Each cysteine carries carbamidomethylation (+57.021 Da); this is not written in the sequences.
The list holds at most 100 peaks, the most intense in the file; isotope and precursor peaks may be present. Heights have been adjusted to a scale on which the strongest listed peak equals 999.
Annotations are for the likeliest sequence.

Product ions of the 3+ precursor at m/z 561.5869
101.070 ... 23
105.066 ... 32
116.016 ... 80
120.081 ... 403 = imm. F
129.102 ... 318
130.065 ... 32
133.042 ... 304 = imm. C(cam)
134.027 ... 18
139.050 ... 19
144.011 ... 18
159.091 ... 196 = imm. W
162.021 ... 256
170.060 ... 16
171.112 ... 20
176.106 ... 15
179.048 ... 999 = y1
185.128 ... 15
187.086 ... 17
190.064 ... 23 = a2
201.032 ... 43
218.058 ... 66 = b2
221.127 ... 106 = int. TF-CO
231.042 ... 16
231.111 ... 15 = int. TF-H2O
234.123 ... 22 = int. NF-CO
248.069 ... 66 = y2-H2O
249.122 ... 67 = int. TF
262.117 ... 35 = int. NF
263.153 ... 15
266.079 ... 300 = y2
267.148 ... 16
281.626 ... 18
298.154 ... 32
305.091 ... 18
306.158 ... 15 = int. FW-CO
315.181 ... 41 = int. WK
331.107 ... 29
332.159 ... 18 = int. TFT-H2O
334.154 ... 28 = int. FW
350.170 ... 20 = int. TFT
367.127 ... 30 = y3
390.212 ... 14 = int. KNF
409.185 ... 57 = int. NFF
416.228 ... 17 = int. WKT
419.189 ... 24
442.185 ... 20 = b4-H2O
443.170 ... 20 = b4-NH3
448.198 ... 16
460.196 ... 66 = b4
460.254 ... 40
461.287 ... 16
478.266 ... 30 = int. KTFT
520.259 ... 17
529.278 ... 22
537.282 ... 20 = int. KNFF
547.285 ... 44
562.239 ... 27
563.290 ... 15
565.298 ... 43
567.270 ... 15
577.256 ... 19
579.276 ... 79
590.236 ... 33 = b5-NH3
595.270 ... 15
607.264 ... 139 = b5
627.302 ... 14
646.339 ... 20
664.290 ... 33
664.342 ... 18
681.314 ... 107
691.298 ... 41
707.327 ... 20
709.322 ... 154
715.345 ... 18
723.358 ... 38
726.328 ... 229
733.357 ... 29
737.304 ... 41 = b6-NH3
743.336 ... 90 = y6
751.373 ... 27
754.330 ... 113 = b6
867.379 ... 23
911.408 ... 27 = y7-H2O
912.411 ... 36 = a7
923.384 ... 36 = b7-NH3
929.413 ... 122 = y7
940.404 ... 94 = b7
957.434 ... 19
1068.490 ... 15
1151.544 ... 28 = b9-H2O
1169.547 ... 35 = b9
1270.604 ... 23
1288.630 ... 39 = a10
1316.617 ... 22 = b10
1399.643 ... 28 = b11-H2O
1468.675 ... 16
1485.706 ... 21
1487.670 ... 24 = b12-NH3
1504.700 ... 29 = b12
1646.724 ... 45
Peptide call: GCKNFFWKTFTSC (prob. 99%)
Modifications: only the fixed ones
Formula: C77H107N19O20S2
Mass error: +0.4 ppm
Intensity explained: 62%
Backbone bonds with an ion: 9 of 12
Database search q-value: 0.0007
Observed mass: 1681.739 Da
Residues the ladder does not order: G1-C2, K3-N4, K8-T9

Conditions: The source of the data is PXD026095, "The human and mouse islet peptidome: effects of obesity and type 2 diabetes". Organisms in this study: Homo sapiens and Mus musculus. Prep note: protease digestion skipped. Measurements were performed with Q Exactive as the instrument.